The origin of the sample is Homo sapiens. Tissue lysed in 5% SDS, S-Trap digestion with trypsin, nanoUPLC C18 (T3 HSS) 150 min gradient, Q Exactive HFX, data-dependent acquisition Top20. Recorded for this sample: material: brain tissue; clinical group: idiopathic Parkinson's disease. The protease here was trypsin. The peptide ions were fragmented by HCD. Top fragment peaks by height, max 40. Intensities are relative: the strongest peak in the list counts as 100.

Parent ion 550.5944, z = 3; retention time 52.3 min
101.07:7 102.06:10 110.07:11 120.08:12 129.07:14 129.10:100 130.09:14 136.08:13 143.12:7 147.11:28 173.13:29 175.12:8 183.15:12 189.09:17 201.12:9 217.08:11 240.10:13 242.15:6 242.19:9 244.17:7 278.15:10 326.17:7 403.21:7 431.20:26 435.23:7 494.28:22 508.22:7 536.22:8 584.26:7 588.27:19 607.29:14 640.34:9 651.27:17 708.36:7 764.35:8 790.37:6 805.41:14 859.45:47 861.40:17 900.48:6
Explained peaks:
- y1, 147.11
- y6, 708.36
- y7, 805.41
- y7++, 403.21
- b2, 217.08
- y1-H2O, 129.10
- y1-NH3, 130.09
- y2-H2O, 242.19
- a2, 189.09
- imm Q, 101.07
- imm E, 102.06
Best candidate: SEQKDQEPTTDMLK
How sure: 0.90
Modified residues: none
Chemical formula: C67H112N18O28S
Calculated mass: 1648.7614 Da
Mass error: -0.0 ppm
Cleavages seen: 4 of 13
Species: Homo sapiens
Stretches of unproven order: S1-E2, Q3-E7, T9-L13